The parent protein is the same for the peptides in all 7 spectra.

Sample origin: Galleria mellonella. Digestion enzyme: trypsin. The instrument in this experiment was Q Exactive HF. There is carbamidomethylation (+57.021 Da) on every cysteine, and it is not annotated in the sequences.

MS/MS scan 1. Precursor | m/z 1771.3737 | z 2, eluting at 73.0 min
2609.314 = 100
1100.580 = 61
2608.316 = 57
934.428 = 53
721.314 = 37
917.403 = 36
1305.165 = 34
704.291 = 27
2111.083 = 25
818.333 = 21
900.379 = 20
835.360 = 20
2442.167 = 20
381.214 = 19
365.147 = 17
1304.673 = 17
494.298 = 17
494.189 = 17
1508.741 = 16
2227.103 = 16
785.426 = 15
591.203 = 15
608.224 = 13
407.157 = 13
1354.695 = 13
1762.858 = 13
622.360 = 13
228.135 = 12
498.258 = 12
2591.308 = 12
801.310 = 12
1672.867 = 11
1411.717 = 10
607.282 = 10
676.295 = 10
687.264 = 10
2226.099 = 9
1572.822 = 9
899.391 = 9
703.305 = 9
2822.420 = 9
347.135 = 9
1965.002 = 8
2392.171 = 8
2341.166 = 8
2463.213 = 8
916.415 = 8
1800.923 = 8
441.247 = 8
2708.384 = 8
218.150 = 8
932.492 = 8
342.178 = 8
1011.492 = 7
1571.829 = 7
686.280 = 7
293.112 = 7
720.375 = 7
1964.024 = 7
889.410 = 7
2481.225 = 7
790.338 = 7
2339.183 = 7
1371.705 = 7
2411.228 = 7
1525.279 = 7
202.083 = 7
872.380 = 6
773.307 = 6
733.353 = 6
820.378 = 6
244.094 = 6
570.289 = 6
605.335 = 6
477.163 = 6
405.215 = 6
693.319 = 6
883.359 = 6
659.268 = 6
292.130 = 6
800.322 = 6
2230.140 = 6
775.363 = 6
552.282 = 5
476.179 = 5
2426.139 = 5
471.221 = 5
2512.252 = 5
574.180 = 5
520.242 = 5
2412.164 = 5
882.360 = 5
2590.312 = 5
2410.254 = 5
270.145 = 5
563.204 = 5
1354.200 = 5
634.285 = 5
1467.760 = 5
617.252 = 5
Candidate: NSYENLNVPTALDFYQTSLRDPAFYQLYAK (high)
Peaks accounted for: y2 218.15, y3 381.21, y4 494.30, y5 622.36, y6 785.43, y7 932.49, y9 1100.58, y11 1371.71, y13 1571.83, y14 1672.87, y15 1800.92, y16 1964.02, y17 2111.08, y18 2226.10, y19 2339.18, y22 2608.32, y22++ 1304.67, y23++ 1354.20, y25++ 1467.76, b2 202.08, b3 365.15, b4 494.19, b5 608.22, b6 721.31, b7 835.36, b8 934.43, b21 2442.17, y5-NH3 605.34, y11-NH3 1354.70, y20-H2O 2392.17, y22-H2O 2590.31, y22-NH3 2591.31, b3-H2O 347.14, b4-H2O 476.18, b4-NH3 477.16, b5-NH3 591.20, b6-H2O 703.31, b6-NH3 704.29, b7-NH3 818.33, b8-H2O 916.42, b8-NH3 917.40, a6 693.32, precursor-NH3++ 1762.86, internal NL 228.14, internal EN 244.09, internal PTA 270.15, internal YQ 292.13, internal YE 293.11, internal NLN 342.18, internal YQL 405.22, internal YEN 407.16, internal NLNV 441.25, internal ENLN 471.22, internal PTALD 498.26, internal YENL 520.24, internal FYQL 552.28, internal PAFYQL 720.38, y22++ iso1 1305.17, y13 iso1 1572.82, y18 iso1 2227.10, y22 iso1 2609.31

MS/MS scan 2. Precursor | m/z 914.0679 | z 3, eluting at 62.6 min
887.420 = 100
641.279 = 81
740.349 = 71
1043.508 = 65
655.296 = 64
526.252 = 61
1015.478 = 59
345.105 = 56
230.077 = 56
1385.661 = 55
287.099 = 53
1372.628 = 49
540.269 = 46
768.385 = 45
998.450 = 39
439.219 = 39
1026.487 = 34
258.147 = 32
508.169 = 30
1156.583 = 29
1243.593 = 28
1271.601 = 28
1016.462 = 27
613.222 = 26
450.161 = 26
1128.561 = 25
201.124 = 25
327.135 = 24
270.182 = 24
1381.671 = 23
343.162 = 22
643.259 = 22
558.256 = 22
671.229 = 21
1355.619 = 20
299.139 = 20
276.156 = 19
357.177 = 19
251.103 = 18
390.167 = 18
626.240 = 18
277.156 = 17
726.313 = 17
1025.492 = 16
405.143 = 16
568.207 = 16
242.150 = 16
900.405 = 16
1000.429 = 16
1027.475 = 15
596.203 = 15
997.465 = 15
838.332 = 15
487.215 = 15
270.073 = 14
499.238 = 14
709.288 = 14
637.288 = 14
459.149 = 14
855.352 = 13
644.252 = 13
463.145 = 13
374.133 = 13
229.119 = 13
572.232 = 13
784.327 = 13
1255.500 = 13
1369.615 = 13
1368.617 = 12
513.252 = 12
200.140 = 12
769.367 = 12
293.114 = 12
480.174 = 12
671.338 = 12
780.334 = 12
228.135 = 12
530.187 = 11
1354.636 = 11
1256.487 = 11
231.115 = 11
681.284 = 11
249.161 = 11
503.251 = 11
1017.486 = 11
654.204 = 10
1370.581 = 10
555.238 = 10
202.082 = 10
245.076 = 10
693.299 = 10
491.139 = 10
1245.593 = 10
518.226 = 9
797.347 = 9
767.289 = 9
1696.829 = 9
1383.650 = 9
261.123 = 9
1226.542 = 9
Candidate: NGDYYLANDDNIEDIQFVDSYEK (high)
Peaks accounted for: y2 276.16, y3 439.22, y4 526.25, y5 641.28, y6 740.35, y7 887.42, y8 1015.48, y9 1128.56, y10 1243.59, y11 1372.63, b3 287.10, b4 450.16, b5 613.22, b6 726.31, b7 797.35, b11 1255.50, y2-H2O 258.15, y8-H2O 997.47, y8-NH3 998.45, y8-H2O++ 499.24, y11-H2O 1354.64, y11-NH3 1355.62, b3-NH3 270.07, b5-NH3 596.20, b6-NH3 709.29, internal DNI 343.16, internal NDD 345.11, internal NIE 357.18, internal NDDN 459.15

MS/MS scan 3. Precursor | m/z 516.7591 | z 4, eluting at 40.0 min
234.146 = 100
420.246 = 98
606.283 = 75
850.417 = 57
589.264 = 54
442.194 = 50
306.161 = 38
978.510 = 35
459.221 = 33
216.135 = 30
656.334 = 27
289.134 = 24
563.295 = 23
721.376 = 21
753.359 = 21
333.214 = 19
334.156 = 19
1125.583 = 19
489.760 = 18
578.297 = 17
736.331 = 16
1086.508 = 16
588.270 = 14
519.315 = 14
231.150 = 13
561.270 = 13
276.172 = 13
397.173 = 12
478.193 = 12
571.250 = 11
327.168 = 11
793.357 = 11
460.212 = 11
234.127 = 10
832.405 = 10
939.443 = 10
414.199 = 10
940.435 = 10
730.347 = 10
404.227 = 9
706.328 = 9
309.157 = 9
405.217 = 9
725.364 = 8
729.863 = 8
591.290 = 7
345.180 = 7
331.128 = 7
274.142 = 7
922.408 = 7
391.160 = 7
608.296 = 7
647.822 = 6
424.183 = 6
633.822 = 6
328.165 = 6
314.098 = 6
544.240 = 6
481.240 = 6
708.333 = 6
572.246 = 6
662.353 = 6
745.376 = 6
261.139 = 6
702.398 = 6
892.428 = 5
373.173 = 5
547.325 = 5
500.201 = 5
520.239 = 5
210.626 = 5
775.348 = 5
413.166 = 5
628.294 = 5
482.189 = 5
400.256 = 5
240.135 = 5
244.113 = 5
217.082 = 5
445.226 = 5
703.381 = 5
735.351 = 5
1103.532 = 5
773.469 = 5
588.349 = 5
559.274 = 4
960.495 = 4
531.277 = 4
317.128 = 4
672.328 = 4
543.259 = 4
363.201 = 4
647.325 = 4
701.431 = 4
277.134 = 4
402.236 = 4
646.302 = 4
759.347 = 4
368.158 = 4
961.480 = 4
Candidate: KSENFFWFKEDSVSVSK (high)
Peaks accounted for: y2 234.15, y3 333.21, y4 420.25, y4++ 210.63, y5 519.32, y7 721.38, y8 850.42, y9 978.51, y9++ 489.76, y10 1125.58, y10++ 563.30, y11++ 656.33, y12++ 729.86, b2 216.14, b3 345.18, b4 459.22, b6 753.36, b7 939.44, b8 1086.51, b10++ 672.33, y4-H2O 402.24, y8-H2O 832.41, y9-H2O 960.50, y9-NH3 961.48, y11-H2O++ 647.33, y11-NH3++ 647.82, b3-H2O 327.17, b4-NH3 442.19, b5-NH3 589.26, b6-H2O 735.35, b6-NH3 736.33, b7-NH3 922.41, a6 725.36, internal SE 217.08, internal SVS 274.14, internal FK 276.17, internal FW-CO 306.16, internal SEN 331.13, internal FW 334.16, internal KED 373.17, internal ENF 391.16, internal FKE 405.22, internal SENF 478.19, internal FKED 520.24, internal FFWF 628.29

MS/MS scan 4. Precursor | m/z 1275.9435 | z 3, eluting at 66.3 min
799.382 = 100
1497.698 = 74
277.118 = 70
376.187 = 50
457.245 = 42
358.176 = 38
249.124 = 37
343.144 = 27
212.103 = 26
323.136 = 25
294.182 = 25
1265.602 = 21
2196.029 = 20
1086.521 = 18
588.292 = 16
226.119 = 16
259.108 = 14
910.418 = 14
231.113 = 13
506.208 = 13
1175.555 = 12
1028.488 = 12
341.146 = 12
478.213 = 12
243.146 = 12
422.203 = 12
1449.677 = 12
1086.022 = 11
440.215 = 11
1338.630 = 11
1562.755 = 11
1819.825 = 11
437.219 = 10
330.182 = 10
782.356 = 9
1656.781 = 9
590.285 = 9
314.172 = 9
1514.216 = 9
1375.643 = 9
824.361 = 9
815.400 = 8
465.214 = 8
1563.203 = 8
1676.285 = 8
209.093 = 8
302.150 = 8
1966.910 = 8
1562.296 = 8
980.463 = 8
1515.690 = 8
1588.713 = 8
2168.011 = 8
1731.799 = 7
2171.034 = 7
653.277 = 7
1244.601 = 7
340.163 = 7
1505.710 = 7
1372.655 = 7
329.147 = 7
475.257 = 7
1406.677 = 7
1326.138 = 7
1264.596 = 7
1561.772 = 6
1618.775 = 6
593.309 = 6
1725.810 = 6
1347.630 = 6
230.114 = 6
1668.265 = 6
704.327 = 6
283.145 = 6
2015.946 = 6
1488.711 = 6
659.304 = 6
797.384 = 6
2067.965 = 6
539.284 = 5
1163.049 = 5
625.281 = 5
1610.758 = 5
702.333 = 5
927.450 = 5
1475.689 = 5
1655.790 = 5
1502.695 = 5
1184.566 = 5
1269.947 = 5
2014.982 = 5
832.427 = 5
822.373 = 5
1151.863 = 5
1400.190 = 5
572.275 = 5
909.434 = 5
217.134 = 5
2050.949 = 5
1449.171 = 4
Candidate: EFVVDNKPFGYPFDRPVTESYYFTQPNMYFK (high)
Peaks accounted for: y2 294.18, y3 457.25, y4 588.29, y5 702.33, y6 799.38, y7 927.45, y8 1028.49, y9 1175.56, y10 1338.63, y12 1588.71, y17 2171.03, y17++ 1086.02, y20++ 1265.60, y22++ 1375.64, y23++ 1449.17, y24++ 1497.70, y25++ 1561.77, y26++ 1618.78, y27++ 1676.29, y28++ 1725.81, b2 277.12, b3 376.19, b4 475.26, b5 590.29, b6 704.33, b7 832.43, b14 1655.79, b20++ 1163.05, b21++ 1244.60, b22++ 1326.14, b25++ 1514.22, b26++ 1562.76, y3-NH3 440.22, y6-NH3 782.36, y7-NH3 910.42, y24-H2O++ 1488.71, b2-H2O 259.11, b3-H2O 358.18, b5-H2O 572.28, b7-NH3 815.40, b25-NH3++ 1505.71, b27-H2O++ 1610.76, a2 249.12, precursor-H2O+++ 1269.95, internal PN 212.10, internal QP 226.12, internal TQ 230.11, internal NK 243.15, internal PFG 302.15, internal VVD 314.17, internal VDN 329.15, internal QPN 340.16, internal PNM 343.14, internal PFGY 465.21, internal PNMY 506.21, internal PNMYF 653.28, y17++ iso1 1086.52, y23++ iso1 1449.68, b14 iso1 1656.78

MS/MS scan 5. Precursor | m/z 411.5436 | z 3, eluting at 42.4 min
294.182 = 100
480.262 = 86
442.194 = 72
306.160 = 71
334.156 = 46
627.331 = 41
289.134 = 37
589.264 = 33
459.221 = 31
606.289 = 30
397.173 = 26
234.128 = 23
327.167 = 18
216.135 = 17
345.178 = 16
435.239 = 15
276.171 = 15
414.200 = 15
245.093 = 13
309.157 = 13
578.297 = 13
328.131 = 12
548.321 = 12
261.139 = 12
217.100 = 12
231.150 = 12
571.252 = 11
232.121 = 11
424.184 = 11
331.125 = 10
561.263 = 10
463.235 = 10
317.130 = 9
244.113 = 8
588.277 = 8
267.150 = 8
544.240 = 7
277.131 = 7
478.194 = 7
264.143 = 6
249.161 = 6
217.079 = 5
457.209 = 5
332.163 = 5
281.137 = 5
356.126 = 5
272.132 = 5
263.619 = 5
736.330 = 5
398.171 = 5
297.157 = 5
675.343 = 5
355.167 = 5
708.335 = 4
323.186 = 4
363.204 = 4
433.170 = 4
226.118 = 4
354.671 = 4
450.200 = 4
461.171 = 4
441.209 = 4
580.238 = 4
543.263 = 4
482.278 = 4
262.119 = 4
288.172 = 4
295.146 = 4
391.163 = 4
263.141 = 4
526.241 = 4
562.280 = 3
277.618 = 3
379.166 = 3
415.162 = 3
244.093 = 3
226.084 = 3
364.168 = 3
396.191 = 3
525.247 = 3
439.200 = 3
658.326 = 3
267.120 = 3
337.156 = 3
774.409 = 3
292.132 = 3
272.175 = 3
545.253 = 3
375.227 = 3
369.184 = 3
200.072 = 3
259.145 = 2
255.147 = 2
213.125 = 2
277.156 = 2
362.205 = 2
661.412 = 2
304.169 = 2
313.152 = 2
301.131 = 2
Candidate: KSENFFWFK (high)
Peaks accounted for: y2 294.18, y3 480.26, y4 627.33, b2 216.14, b3 345.18, b4 459.22, b5 606.29, y2-H2O 276.17, y2-NH3 277.16, y3-NH3 463.24, y3-NH3++ 232.12, b3-H2O 327.17, b4-H2O 441.21, b4-NH3 442.19, b5-H2O 588.28, b5-NH3 589.26, b6-NH3 736.33, a5 578.30, internal EN-H2O 226.08, internal EN 244.09, internal NF 262.12, internal FF-CO 267.15, internal FF 295.15, internal FW-CO 306.16, internal SEN 331.13, internal FW 334.16, internal ENF 391.16, internal SENF 478.19

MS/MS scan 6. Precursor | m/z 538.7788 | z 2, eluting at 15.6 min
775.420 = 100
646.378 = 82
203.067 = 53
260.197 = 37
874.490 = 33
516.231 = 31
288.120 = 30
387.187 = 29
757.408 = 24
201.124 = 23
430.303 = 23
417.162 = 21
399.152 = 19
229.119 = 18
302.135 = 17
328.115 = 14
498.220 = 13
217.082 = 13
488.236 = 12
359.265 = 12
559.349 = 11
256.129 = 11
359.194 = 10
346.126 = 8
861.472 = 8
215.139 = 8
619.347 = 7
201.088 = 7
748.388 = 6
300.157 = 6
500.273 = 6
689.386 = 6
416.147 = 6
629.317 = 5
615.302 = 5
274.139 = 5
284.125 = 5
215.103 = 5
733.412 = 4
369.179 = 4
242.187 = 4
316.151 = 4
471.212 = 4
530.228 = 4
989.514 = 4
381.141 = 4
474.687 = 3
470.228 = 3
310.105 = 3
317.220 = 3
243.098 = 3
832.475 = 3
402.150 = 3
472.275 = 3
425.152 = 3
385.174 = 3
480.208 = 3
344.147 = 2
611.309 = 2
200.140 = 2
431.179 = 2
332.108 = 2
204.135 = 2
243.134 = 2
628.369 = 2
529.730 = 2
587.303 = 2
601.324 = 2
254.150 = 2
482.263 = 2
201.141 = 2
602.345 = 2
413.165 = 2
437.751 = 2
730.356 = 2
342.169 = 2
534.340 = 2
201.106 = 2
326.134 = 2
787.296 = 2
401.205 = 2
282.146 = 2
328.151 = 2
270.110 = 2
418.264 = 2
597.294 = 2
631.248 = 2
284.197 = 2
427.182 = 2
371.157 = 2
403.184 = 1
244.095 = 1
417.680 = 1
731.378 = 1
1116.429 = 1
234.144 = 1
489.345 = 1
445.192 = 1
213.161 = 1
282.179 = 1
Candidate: SDVESEAVIK (high)
Peaks accounted for: y2 260.20, y3 359.27, y4 430.30, y5 559.35, y6 646.38, y7 775.42, y8 874.49, y8++ 437.75, y9 989.51, b2 203.07, b3 302.14, b4 431.18, y2-H2O 242.19, y6-H2O 628.37, y7-H2O 757.41, b3-H2O 284.13, b4-H2O 413.17, a3 274.14, a4 403.18, internal EA 201.09, internal VE-CO 201.12, internal VI 213.16, internal DV 215.10, internal ES 217.08, internal VE 229.12, internal SEA-H2O 270.11, internal EAV-H2O 282.15, internal AVI 284.20, internal SEA 288.12, internal EAV 300.16, internal VES 316.15, internal DVE-H2O 326.13, internal ESE-H2O 328.12, internal DVE 344.15, internal ESE 346.13, internal SEAV 387.19, internal ESEA 417.16, internal VESE 445.19

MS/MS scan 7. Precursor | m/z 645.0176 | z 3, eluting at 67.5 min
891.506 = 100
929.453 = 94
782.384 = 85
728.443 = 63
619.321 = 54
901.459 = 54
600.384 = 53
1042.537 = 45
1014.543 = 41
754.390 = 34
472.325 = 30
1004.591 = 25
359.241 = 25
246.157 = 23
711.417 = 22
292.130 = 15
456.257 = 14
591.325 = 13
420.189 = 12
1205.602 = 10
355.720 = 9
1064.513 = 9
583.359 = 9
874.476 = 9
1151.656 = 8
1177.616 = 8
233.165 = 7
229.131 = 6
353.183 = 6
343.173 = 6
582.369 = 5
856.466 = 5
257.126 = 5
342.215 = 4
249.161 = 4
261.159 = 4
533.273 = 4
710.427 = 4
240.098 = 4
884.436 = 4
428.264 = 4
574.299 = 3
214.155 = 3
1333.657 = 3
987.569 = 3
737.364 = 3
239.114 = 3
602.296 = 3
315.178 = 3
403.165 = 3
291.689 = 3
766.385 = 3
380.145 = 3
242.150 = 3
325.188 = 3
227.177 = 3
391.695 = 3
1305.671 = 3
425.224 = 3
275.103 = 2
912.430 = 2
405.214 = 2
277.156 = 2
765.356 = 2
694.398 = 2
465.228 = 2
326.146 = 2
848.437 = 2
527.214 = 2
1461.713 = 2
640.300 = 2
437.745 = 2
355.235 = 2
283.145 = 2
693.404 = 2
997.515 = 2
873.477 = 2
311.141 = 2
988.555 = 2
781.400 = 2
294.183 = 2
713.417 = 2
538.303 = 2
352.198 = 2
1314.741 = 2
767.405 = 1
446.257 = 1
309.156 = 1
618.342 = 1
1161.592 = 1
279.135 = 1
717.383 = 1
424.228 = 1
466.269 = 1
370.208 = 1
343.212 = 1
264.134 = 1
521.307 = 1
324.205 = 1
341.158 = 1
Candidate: RGEIYYFIYQQILAR (high)
Peaks accounted for: y2 246.16, y3 359.24, y4 472.33, y5 600.38, y6 728.44, y7 891.51, y7++ 446.26, y8 1004.59, y9 1151.66, b3 343.17, b4 456.26, b5 619.32, b6 782.38, b6++ 391.70, b7 929.45, b7++ 465.23, b8 1042.54, b9 1205.60, b10 1333.66, b11 1461.71, y2-NH3 229.13, y3-NH3 342.22, y5-NH3 583.36, y6-NH3 711.42, y7-NH3 874.48, y7-NH3++ 437.75, y8-NH3 987.57, b3-NH3 326.15, b5-NH3 602.30, b6-NH3 765.36, b7-NH3 912.43, a3 315.18, a4 428.26, a5 591.33, a6 754.39, a7 901.46, a8 1014.54, a10 1305.67, internal QI-CO 214.16, internal IL 227.18, internal FI-CO 233.17, internal QI 242.15, internal IY-CO 249.16, internal QQ 257.13, internal FI 261.16, internal YQ-CO 264.13, internal IY 277.16, internal YF-CO 283.15, internal YQ 292.13, internal YF 311.14, internal QIL 355.24, internal QQI 370.21, internal IYQ 405.21, internal YQQ 420.19, internal IYQQ 533.27

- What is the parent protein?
  Arylphorin-like (LOC113516215, A0ABM3N0F0).

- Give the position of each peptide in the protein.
  RGEIYYFIYQQILAR (262-276), NGDYYLANDDNIEDIQFVDSYEK (317-339), NSYENLNVPTALDFYQTSLRDPAFYQLYAK (405-434), SDVESEAVIK (518-527), KSENFFWFK (570-578), KSENFFWFKEDSVSVSK (570-586), EFVVDNKPFGYPFDRPVTESYYFTQPNMYFK (644-674).

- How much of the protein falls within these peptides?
  The peptides cover 126 of the 700 residues, i.e. 18%.